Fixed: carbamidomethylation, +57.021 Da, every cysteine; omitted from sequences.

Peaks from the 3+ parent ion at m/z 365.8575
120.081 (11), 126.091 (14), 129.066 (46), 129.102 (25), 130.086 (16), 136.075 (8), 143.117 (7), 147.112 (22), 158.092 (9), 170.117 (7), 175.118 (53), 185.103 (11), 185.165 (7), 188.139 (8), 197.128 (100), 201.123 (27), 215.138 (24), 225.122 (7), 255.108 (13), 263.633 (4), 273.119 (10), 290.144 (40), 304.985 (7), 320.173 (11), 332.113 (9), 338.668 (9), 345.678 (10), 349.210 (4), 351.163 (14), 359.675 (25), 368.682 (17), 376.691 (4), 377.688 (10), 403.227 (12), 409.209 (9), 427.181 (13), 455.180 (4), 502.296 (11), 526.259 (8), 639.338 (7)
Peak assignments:
mz,ion
175.118,y(1)
427.181,y(3)
526.259,y(4)
263.633,y(4)++
639.338,y(5)
320.173,y(5)++
377.688,y(6)++
158.092,y(1)-NH3
368.682,y(6)-H2O++
225.122,b(2)-H2O
215.138,a(2)
Sequence: EIVDLVLDR with an aluminium ion in place of three protons (+23.958 Da) (unlocalised) (90%)
Source protein: Tubulin alpha-3 chain (Tuba3a, P05214)
Position in protein: 113-121
Organism: Mus musculus
Measured neutral mass: 1094.551 Da

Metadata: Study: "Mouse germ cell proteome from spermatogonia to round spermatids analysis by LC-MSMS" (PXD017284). Origin (species): Mus musculus. Sample details: material: male germ cells; fraction: fraction 1. The proteins had been digested by trypsin. Fragmentation: HCD; instrument: Q Exactive HF.